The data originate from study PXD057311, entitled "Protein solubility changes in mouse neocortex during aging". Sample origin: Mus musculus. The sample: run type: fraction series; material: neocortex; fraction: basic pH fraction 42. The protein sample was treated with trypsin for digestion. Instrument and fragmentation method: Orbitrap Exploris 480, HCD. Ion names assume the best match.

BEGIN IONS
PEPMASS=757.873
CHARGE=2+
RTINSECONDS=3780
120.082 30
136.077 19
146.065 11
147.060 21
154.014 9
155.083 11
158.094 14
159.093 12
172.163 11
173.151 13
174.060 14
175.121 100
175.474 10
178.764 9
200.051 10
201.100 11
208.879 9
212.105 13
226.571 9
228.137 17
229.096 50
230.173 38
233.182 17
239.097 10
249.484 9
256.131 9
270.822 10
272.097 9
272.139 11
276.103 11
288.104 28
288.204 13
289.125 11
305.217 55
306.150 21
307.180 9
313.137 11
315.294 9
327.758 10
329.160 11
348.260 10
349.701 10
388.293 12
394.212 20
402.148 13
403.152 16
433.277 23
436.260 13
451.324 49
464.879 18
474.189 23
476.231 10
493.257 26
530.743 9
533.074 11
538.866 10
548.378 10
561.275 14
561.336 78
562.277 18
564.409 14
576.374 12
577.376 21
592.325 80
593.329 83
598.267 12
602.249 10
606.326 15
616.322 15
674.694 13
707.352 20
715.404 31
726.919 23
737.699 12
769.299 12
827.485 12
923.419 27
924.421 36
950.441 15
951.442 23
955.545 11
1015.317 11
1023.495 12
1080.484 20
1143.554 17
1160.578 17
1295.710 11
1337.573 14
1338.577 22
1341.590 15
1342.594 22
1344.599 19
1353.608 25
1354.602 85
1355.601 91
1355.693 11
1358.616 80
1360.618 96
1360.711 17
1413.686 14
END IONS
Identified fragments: [(120.082, "F immonium"), (158.094, "y1-NH3"), (175.121, "y1"), (272.139, "y2-NH3"), (305.217, "intact tag"), (329.160, "y3-NH3"), (436.260, "b1"), (476.231, "y4-NH3"), (493.257, "y4"), (592.325, "y5"), (707.352, "y6"), (923.419, "b5"), (950.441, "y8")]
Suggested sequence: (tmtpro)-MENEDVFGNR
Match confidence: firm
Molecular formula: C57[13C]7H100N16[15N]2O22S
Share of listed intensity explained: 19%
Protein match: Meiosis regulator and mRNA stability factor 1 (Marf1, Q8BJ34)
Protein positions: 567-576
Species: Mus musculus
Neutral mass: 1513.731 Da
Residues the ladder does not order: N3-E4, F7-N9